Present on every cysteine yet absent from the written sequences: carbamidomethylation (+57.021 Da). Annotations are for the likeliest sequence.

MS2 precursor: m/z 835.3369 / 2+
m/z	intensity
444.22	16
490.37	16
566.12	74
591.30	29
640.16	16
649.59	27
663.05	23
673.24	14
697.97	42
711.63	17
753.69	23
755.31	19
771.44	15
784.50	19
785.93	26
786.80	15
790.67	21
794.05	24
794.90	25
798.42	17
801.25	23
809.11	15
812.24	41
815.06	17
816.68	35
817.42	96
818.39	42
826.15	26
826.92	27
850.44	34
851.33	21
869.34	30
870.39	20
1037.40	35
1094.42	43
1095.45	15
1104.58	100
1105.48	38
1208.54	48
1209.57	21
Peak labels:
m/z 755.31: y8
m/z 812.24: y9 +G
m/z 869.34: y10 +G
m/z 1037.40: y12 +PA
m/z 1094.42: y13 +G
m/z 1208.54: y14 +N
m/z 697.97: y16++ +SV
m/z 801.25: b8
m/z 566.12: y5-H2O
m/z 444.22: b4-H2O
m/z 826.15: precursor-H2O++
m/z 870.39: y10 iso1
m/z 1095.45: y13 iso1
m/z 1209.57: y14 iso1
What it could be:
* DCSVNGPAGGGGGGGCYK (confidence 90%)
Formula: C65H100N22O26S2
Precursor neutral mass: 1668.659 Da
Stretches of unproven order: D1-C2, S3-V4, P7-A8, G11-K18

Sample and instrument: The proteins underwent trypsin digestion. Fragmentation | CID. Expect fragment mass errors of up to 0.5 m/z.